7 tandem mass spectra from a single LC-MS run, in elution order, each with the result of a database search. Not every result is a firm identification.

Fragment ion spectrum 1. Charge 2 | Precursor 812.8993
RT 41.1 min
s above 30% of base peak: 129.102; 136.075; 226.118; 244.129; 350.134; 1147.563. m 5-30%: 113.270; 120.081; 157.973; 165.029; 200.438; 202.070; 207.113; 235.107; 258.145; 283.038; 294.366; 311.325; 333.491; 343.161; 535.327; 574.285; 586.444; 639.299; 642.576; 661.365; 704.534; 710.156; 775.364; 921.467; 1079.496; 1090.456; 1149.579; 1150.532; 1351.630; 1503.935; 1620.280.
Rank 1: YADKPEAGEEFIQK (prob. 90%)
Mods: none
Ions assigned: 535.327 [y4+] | 921.467 [y8+] | 1147.563 [y10+] | 574.285 [y10++] | 235.107 [b2+] | 350.134 [b3+] | 775.364 [b7+] | 1090.456 [b10+] | 129.102 [y1-H2O+] | 258.145 [y2-NH3+] | 207.113 [a2+] | 120.081 [imm(F)] | 136.075 [imm(Y)]

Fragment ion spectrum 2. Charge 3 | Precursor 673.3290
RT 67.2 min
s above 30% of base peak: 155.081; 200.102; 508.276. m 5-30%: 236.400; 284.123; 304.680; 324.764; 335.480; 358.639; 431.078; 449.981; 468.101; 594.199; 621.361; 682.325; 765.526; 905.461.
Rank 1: GAAVAGTGAPGEEEEALPTYK (prob. 60%)
Ions assigned: 508.276 [y4+] | 621.361 [y5+] | 200.102 [b3+] | 284.123 [internal-PGE]

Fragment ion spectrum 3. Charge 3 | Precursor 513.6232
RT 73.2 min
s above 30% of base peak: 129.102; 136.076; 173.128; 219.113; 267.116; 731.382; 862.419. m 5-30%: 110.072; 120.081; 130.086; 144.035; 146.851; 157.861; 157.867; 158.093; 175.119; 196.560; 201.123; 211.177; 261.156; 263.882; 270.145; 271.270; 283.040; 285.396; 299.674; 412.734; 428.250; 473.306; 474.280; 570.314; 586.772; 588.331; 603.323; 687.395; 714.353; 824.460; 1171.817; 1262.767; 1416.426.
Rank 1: ISSLNLSHVDLVNK (prob. 90%)
Mods: none
Ions assigned: 261.156 [y2+] | 473.306 [y4+] | 588.331 [y5+] | 687.395 [y6+] | 824.460 [y7+] | 412.734 [y7++] | 201.123 [b2+] | 129.102 [y1-H2O+] | 130.086 [y1-NH3+] | 270.145 [b3-H2O+] | 173.128 [a2+] | 428.250 [internal-SLNL] | 110.072 [imm(H)]
Probable co-eluting peptide: YMQELWR [z=2] - 175.119 [y1+] | 474.280 [y3+] | 603.323 [y4+] | 731.382 [y5+] | 862.419 [y6+]

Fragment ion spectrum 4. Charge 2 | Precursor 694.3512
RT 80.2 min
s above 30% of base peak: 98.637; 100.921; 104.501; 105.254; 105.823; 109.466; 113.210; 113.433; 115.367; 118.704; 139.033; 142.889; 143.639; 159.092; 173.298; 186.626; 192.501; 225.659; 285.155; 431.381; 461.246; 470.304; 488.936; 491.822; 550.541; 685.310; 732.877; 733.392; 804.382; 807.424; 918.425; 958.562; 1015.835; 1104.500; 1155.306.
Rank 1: VALWNEVDGQTR (prob. 90%)
Mods: none
Ions assigned: 461.246 [y4+] | 804.382 [y7+] | 918.425 [y8+] | 1104.500 [y9+] | 159.092 [imm(W)]

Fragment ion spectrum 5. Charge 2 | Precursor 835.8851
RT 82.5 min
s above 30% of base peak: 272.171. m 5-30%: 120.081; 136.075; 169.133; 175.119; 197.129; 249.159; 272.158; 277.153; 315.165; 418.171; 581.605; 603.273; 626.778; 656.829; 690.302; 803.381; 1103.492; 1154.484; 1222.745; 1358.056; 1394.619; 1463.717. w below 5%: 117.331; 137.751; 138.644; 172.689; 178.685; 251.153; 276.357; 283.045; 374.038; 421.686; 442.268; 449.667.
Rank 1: YLSGFGNELSSEDPR (prob. 99%)
Mods: none
Ions assigned: 175.119 [y1+] | 272.171 [y2+] | 603.273 [y5+] | 690.302 [y6+] | 803.381 [y7+] | 1103.492 [y10+] | 1394.619 [y13+] | 277.153 [b2+] | 249.159 [a2+] | 120.081 [imm(F)] | 136.075 [imm(Y)]

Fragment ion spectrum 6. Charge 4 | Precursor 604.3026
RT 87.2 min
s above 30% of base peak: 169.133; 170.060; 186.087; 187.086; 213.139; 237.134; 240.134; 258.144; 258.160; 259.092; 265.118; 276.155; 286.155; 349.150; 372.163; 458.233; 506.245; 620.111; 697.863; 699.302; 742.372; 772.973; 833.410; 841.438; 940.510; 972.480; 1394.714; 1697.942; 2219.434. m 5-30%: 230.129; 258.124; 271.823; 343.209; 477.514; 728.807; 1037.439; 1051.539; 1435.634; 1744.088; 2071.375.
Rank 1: VWANYEEKPVEEVVHVTEEK (prob. 90%)
Mods: none
Ions assigned: 276.155 [y2+] | 506.245 [y4+] | 742.372 [y6+] | 841.438 [y7+] | 940.510 [y8+] | 1394.714 [y12+] | 697.863 [y12++] | 972.480 [y16++] | 286.155 [b2+] | 258.144 [y2-H2O+] | 1051.539 [y9-H2O+] | 258.160 [a2+] | 186.087 [internal-AN] | 230.129 [internal-WA-CO] | 237.134 [internal-VH] | 258.124 [internal-WA] | 259.092 [internal-EE] | 349.150 [internal-ANY] | 372.163 [internal-WAN]

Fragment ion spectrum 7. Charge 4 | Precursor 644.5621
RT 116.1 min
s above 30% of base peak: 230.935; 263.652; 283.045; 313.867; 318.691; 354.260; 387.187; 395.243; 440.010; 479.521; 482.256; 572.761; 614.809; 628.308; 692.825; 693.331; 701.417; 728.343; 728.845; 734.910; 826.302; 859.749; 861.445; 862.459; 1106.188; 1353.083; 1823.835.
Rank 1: KPERDEWGSGLEAMQC(cam)ALQLEK (prob. 60%)
Ions assigned: 701.417 [y6+] | 861.445 [y7+] | 628.308 [b11++] | 692.825 [b12++] | 728.343 [b13++] | 387.187 [internal-SGLE] | 728.845 [b13++ isotope]

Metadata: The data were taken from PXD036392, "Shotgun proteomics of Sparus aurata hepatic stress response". Derived from Sparus aurata. Protein cleavage by trypsin. Analysis was carried out on Q Exactive.